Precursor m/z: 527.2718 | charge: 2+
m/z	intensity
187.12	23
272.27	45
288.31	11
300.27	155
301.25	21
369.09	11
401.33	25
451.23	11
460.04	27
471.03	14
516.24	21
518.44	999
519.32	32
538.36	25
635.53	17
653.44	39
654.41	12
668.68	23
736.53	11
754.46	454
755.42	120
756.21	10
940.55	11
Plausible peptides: {"LWTDSYLR": "secure"}
PTMs: none
Molecular formula: C49H72N12O14
Calculated mass: 1052.5291 Da
Precursor mass error: -0.0 ppm
Backbone bonds with an ion: 4 of 7
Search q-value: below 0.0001
Fragment ions: 518.44: parent-18^2 | 754.46: y6 | 300.27: b2 | 755.42: y6 iso1 | 272.27: a2 | 653.44: y5 | 538.36: y4 | 401.33: b3 | 516.24: b4 | 654.41: y5 iso1 | 288.31: y2

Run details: The biological source of the sample is Magallana gigas. Conditions of this sample: material: gill mitochondria; extract: phosphoprotein-enriched mitochondrial proteins. Enzyme: trypsin. Peptides were fragmented with CID. Low-resolution MS/MS; allow 0.5 m/z on fragment masses.